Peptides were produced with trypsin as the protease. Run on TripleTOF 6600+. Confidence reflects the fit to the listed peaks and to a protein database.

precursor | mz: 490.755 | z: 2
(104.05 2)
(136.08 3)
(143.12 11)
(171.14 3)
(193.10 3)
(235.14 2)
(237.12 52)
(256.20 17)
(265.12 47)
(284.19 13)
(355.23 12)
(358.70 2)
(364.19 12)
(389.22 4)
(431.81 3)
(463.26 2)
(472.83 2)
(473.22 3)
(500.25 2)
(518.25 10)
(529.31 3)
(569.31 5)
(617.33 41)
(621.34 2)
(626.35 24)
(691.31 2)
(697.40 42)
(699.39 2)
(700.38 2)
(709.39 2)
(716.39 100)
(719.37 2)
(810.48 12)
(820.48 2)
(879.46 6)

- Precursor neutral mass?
  By the relation M = (m/z − 1.00728) × 2, M is 979.495 Da.

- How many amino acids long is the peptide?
  9 residues.

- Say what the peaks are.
  716.39 y7; 237.12 a2; 265.12 b2; 617.33 y6; 364.19 b3; 518.25 y5; 879.46 y8; 389.22 y4; 136.08 Imm-Y; 358.70 y7^2; 463.26 b4; 500.25 y5-H2O

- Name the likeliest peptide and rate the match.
  TYVVEQGGK
Conf.: 0.99

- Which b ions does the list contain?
  b2, b3 and b4.

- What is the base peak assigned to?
  The signal at m/z 716.39 is annotated y7: the last 7 residues (VVEQGGK), charge 1+.